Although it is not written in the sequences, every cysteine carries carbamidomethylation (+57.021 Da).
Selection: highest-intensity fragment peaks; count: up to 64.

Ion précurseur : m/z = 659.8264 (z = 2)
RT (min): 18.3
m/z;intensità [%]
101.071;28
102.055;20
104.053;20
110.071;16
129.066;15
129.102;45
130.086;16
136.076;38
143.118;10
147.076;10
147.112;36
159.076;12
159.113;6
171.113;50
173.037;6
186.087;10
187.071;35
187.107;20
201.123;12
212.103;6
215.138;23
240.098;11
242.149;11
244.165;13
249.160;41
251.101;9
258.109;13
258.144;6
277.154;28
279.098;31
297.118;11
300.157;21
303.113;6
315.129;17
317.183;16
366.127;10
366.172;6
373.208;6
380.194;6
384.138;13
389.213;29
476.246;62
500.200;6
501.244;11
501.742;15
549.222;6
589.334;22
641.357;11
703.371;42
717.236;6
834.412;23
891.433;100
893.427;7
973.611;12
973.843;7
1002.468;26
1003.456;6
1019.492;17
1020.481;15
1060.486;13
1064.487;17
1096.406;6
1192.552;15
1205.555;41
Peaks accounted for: 147.112 is y1, 389.213 is y4, 476.246 is y5, 589.334 is y6, 703.371 is y7, 834.412 is y8, 891.433 is y9, 1019.492 is y10, 1205.555 is y12, 171.113 is b2, 300.157 is b3, 129.102 is y1-H2O, 130.086 is y1-NH3, 258.144 is y2-NH3, 1002.468 is y10-NH3, 501.244 is y10-H2O^2, 143.118 is a2, 159.076 is internal GE-CO, 186.087 is internal QG, 187.071 is internal GE, 201.123 is internal LS, 240.098 is internal EQ-H2O, 258.109 is internal EQ, 297.118 is internal GEQ-H2O, 303.113 is internal GMN, 315.129 is internal GEQ, 101.071 is Q immonium, 102.055 is E immonium, 104.053 is M immonium
Ranking:
- IGEQGMNLSGGQK: 99%
PTMs: none; Theoretical neutral mass: 1317.6347 Da; Matched intensity: 61%; Source protein: ATP-binding cassette sub-family C member 6 (ABCC6, O95255); Observed mass: 1317.638 Da

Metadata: The material is from Homo sapiens. Conditions of this sample: method: Q Exactive, LC-MS/MS. The data were collected using HCD fragmentation.